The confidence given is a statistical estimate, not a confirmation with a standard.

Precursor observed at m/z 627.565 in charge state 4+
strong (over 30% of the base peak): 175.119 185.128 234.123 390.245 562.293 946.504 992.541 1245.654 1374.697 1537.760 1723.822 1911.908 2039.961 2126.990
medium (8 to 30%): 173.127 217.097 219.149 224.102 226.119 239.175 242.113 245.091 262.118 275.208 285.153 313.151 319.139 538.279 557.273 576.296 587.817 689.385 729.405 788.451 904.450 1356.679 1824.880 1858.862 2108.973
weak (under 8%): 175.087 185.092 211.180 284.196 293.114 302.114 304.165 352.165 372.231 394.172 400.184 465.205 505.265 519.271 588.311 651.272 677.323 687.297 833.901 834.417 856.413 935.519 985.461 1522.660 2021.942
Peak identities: 175.119 y(1); 185.092 internal PS; 185.128 b(2); 224.102 internal PSG-H2O; 242.113 internal PSG; 284.196 b(3); 293.114 internal EY; 313.151 internal PSGA; 372.231 y(3)-H2O; 390.245 y(3); 400.184 internal PSGAS; 538.279 y(9)++; 562.293 y(5); 587.817 y(10)++; 677.323 y(6); 833.901 y(14)++; 946.504 y(8); 1245.654 y(11); 1356.679 y(12)-H2O; 1374.697 y(12); 1537.760 y(13); 1723.822 y(15); 1824.880 y(16); 1911.908 y(17); 2021.942 y(19)-H2O; 2039.961 y(19); 2108.973 y(20)-H2O; 2126.990 y(20)
Best match: ALVPSGASTGEYEAVELRDGDKSR
Certainty: 99%
Other candidates: none in contention
Mods: none
Intensity explained: 66%
Species: Priestia megaterium
Stretches of unproven order: A1-L2, G6-A7, L17-R18, G20-D21, K22-S23
Probably mixed in: NFGFVIADDKK (2+), giving 262.118 b(2); 275.208 y(2); 319.139 b(3); 505.265 y(4); 576.296 y(5); 689.385 y(6); 788.451 y(7); 935.519 y(8); 992.541 y(9)

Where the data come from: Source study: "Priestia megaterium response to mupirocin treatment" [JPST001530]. Organism(s): Priestia megaterium NBRC 15308 = ATCC 14581. Conditions of this sample: strain: NBRC 15308 (ATCC 14581). Proteins were proteolysed with trypsin. The data come from Q Exactive.